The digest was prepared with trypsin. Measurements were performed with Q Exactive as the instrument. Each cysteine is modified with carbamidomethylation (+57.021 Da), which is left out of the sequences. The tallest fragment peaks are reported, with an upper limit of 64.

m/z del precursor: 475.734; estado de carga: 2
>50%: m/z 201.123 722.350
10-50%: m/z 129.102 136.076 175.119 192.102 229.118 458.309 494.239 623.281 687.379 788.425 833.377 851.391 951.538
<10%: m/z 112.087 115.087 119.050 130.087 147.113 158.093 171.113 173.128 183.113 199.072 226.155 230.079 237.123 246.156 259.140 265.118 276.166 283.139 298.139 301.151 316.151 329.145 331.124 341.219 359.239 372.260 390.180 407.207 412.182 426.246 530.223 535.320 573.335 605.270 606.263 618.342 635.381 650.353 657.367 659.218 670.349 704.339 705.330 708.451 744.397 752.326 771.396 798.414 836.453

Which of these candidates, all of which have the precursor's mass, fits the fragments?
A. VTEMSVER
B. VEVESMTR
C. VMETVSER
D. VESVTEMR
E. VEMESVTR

VEVESMTR, candidate B. Matched ions (b and y): 3 for A, 8 for B, 2 for C, 5 for D and 5 for E.

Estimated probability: 99%
Explained peaks: 112.09 -> imm R-NH3, 158.09 -> y(1)-NH3, 175.12 -> y(1), 201.12 -> a(2), 229.12 -> b(2), 259.14 -> y(2)-NH3, 276.17 -> y(2), 298.14 -> int. VES-H2O, 316.15 -> int. VES, 390.18 -> y(3)-NH3, 407.21 -> y(3), 494.24 -> y(4), 605.27 -> y(5)-H2O, 623.28 -> y(5), 704.34 -> y(6)-H2O, 705.33 -> y(6)-NH3, 722.35 -> y(6), 833.38 -> y(7)-H2O, 851.39 -> y(7)